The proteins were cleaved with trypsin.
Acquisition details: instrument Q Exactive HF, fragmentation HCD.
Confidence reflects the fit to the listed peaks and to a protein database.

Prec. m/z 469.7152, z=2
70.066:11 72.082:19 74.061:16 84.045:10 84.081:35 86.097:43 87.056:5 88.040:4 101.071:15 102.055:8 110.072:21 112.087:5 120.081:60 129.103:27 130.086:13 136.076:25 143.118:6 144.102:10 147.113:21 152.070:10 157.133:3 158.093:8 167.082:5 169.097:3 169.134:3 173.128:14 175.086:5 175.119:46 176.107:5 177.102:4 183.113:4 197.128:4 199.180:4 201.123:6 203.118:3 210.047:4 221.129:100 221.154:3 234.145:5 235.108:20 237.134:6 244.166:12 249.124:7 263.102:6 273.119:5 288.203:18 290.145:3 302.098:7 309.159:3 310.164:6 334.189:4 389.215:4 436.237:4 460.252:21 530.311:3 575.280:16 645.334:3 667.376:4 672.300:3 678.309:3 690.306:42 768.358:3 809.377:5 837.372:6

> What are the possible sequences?
TFDDAVDR
Confidence: very high

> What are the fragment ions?
72.08: imm(V) | 74.06: a1 | 88.04: imm(D) | 112.09: imm(R-NH3) | 120.08: imm(F) | 158.09: y1-NH3 | 175.12: y1 | 221.13: a2 | 235.11: internal-FD-CO | 249.12: b2 | 263.10: internal-FD | 273.12: y2-NH3 | 290.15: y2 | 302.10: internal-DDA | 389.22: y3 | 460.25: y4 | 575.28: y5 | 672.30: y6-H2O | 690.31: y6 | 837.37: y7

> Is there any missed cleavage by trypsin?
None present.

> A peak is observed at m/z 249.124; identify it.
Ion b2 is the peak at m/z 249.124: the first 2 residues (TF), charge 1+.

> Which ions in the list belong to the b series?
b2.

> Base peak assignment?
The peak at m/z 221.129 belongs to a2, i.e. the first 2 residues (TF), charge 1+, minus CO.